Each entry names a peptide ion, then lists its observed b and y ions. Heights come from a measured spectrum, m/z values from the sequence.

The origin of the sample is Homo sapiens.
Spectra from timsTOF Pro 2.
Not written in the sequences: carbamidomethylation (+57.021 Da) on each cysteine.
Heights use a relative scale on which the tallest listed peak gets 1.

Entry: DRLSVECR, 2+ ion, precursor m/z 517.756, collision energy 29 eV
Mz=860.393; intensity=0.150; ann=b7,
Mz=763.377; intensity=0.550; ann=y6,
Mz=700.362; intensity=0.758; ann=b6,
Mz=650.293; intensity=0.525; ann=y5,
Mz=571.320; intensity=0.517; ann=b5,
Mz=563.261; intensity=1.000; ann=y4,
Mz=472.251; intensity=0.717; ann=b4,
Mz=335.150; intensity=0.633; ann=y2,
Mz=272.135; intensity=0.625; ann=b2

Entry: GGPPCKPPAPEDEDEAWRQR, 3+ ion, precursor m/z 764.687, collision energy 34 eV
Mz=1598.719; intensity=0.041; ann=y13,
Mz=1059.471; intensity=0.216; ann=b19 2+,
Mz=1040.979; intensity=0.437; ann=y17 2+,
Mz=992.453; intensity=0.311; ann=y16 2+,
Mz=912.437; intensity=0.261; ann=y15 2+,
Mz=862.424; intensity=0.140; ann=b9,
Mz=848.390; intensity=1.000; ann=y14 2+,
Mz=845.438; intensity=0.212; ann=y6,
Mz=799.863; intensity=0.401; ann=y13 2+,
Mz=751.337; intensity=0.428; ann=y12 2+,
Mz=715.818; intensity=0.383; ann=y11 2+,
Mz=694.334; intensity=0.351; ann=b7,
Mz=597.281; intensity=0.306; ann=b6,
Mz=545.257; intensity=0.518; ann=y8 2+,
Mz=480.736; intensity=0.329; ann=y7 2+,
Mz=423.222; intensity=0.771; ann=y6 2+,
Mz=309.156; intensity=0.599; ann=b4

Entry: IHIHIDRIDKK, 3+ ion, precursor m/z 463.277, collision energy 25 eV
Mz=1024.590; intensity=0.269; ann=y8,
Mz=887.531; intensity=0.462; ann=y7,
Mz=885.505; intensity=0.193; ann=b7,
Mz=774.447; intensity=0.259; ann=y6,
Mz=659.420; intensity=0.289; ann=y5,
Mz=637.870; intensity=0.371; ann=y10 2+,
Mz=614.377; intensity=0.381; ann=b5,
Mz=569.341; intensity=1.000; ann=y9 2+,
Mz=512.799; intensity=0.340; ann=y8 2+,
Mz=444.269; intensity=0.350; ann=y7 2+,
Mz=390.235; intensity=0.376; ann=y3,
Mz=364.234; intensity=0.401; ann=b3,
Mz=275.208; intensity=0.431; ann=y2,
Mz=251.150; intensity=0.213; ann=b2

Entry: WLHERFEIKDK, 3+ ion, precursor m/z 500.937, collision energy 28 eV
Mz=1111.568; intensity=0.371; ann=b8,
Mz=657.862; intensity=0.341; ann=y10 2+,
Mz=601.320; intensity=1.000; ann=y9 2+,
Mz=532.790; intensity=0.508; ann=y8 2+,
Mz=503.319; intensity=0.220; ann=y4,
Mz=499.746; intensity=0.523; ann=b7 2+,
Mz=437.230; intensity=0.186; ann=b3,
Mz=435.224; intensity=0.337; ann=b6 2+,
Mz=390.235; intensity=0.227; ann=y3,
Mz=262.140; intensity=0.405; ann=y2

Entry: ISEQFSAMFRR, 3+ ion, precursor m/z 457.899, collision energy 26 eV
Mz=1171.568; intensity=0.064; ann=y9,
Mz=1042.525; intensity=0.053; ann=y8,
Mz=914.466; intensity=0.131; ann=y7,
Mz=767.398; intensity=0.225; ann=y6,
Mz=680.366; intensity=0.099; ann=y5,
Mz=629.803; intensity=1.000; ann=y10 2+,
Mz=609.329; intensity=0.028; ann=y4,
Mz=586.287; intensity=0.646; ann=y9 2+,
Mz=521.766; intensity=0.159; ann=y8 2+,
Mz=478.288; intensity=0.108; ann=y3,
Mz=457.737; intensity=0.301; ann=y7 2+,
Mz=331.220; intensity=0.143; ann=y2

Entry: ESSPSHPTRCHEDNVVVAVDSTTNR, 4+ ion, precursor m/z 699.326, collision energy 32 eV
Mz=1139.490; intensity=0.227; ann=b10,
Mz=1051.490; intensity=0.391; ann=b19 2+,
Mz=1001.955; intensity=0.324; ann=b18 2+,
Mz=966.437; intensity=0.746; ann=b17 2+,
Mz=962.490; intensity=0.293; ann=y9,
Mz=916.903; intensity=0.535; ann=b16 2+,
Mz=908.418; intensity=0.246; ann=y16 2+,
Mz=867.368; intensity=0.613; ann=b15 2+,
Mz=863.422; intensity=0.812; ann=y8,
Mz=823.358; intensity=0.238; ann=b8,
Mz=817.834; intensity=0.695; ann=b14 2+,
Mz=792.385; intensity=0.504; ann=y7,
Mz=760.813; intensity=0.262; ann=b13 2+,
Mz=703.299; intensity=0.539; ann=b12 2+,
Mz=695.352; intensity=0.191; ann=y13 2+,
Mz=693.316; intensity=1.000; ann=y6,
Mz=578.289; intensity=0.398; ann=y5,
Mz=491.257; intensity=0.168; ann=y4,
Mz=401.167; intensity=0.148; ann=b4,
Mz=390.210; intensity=0.035; ann=y3

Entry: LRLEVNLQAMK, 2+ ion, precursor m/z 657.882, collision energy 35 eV
Mz=1168.651; intensity=0.311; ann=b10,
Mz=1045.571; intensity=0.292; ann=y9,
Mz=1037.610; intensity=0.379; ann=b9,
Mz=966.573; intensity=0.152; ann=b8,
Mz=932.487; intensity=0.108; ann=y8,
Mz=838.515; intensity=0.412; ann=b7,
Mz=803.444; intensity=0.231; ann=y7,
Mz=725.430; intensity=1.000; ann=b6,
Mz=704.376; intensity=0.159; ann=y6,
Mz=611.388; intensity=0.296; ann=b5,
Mz=590.333; intensity=0.390; ann=y5,
Mz=512.319; intensity=0.408; ann=b4,
Mz=477.249; intensity=0.278; ann=y4,
Mz=349.190; intensity=0.300; ann=y3,
Mz=278.153; intensity=0.318; ann=y2

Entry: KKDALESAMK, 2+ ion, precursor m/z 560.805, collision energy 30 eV
Mz=992.508; intensity=0.469; ann=y9,
Mz=974.498; intensity=0.400; ann=b9,
Mz=864.413; intensity=1.000; ann=y8,
Mz=843.457; intensity=0.826; ann=b8,
Mz=772.420; intensity=0.400; ann=b7,
Mz=749.386; intensity=0.278; ann=y7,
Mz=685.388; intensity=0.435; ann=b6,
Mz=678.349; intensity=0.400; ann=y6,
Mz=565.265; intensity=0.644; ann=y5,
Mz=556.345; intensity=0.426; ann=b5,
Mz=443.261; intensity=0.496; ann=b4,
Mz=436.222; intensity=0.469; ann=y4,
Mz=372.224; intensity=0.487; ann=b3,
Mz=278.153; intensity=0.765; ann=y2